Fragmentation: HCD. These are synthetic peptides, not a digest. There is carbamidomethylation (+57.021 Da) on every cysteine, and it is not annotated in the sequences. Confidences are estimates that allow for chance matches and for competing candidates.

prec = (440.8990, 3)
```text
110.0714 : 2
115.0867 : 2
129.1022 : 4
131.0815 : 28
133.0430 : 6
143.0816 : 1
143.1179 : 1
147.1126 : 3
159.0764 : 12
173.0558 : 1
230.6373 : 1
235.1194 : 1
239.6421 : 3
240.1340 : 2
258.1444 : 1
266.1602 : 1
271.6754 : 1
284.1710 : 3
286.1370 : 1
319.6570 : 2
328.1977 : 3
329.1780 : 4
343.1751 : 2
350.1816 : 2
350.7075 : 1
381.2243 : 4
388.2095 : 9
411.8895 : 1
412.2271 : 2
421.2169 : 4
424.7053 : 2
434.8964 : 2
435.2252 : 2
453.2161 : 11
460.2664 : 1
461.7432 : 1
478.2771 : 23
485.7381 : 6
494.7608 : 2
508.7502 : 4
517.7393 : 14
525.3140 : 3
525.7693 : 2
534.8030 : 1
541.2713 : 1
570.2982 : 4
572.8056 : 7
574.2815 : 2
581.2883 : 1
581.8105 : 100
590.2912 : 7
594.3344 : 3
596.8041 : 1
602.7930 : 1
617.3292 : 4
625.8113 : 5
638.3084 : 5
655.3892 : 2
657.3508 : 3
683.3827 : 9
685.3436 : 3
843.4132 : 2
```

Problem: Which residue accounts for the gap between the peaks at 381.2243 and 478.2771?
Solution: Observed difference: 97.0528. Matching residue: proline (P). Residue mass: 97.0528.

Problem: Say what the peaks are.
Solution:
| m/z | ion |
|---|---|
| 581.8105 | y10^2 |
| 131.0815 | a2 |
| 478.2771 | y4 |
| 159.0764 | b2 |
| 683.3827 | b7 |
| 388.2095 | y10^3 |
| 572.8056 | y10-18^2 |
| 133.0430 | imm C(cam) |
| 638.3084 | y5 |
| 617.3292 | y11^2 |
| 381.2243 | y3 |
| 129.1022 | y1-18 |
| 570.2982 | b6 |
| 525.3140 | int PRASL |
| 685.3436 | int PRASLC |
| 239.6421 | y4^2 |
| 284.1710 | y2 |
| 147.1126 | y1 |
| 412.2271 | b4 |
| 319.6570 | y5^2 |
| 435.2252 | parent-17^3 |
| 843.4132 | b8 |
| 110.0714 | imm H |
| 655.3892 | a7 |
| 434.8964 | parent-18^3 |
| 266.1602 | y2-18 |
| 460.2664 | y4-18 |
| 235.1194 | int PH |
| 411.8895 | y11^3 |

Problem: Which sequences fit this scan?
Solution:
1) SAPRASLCPPHK [secure, 99%]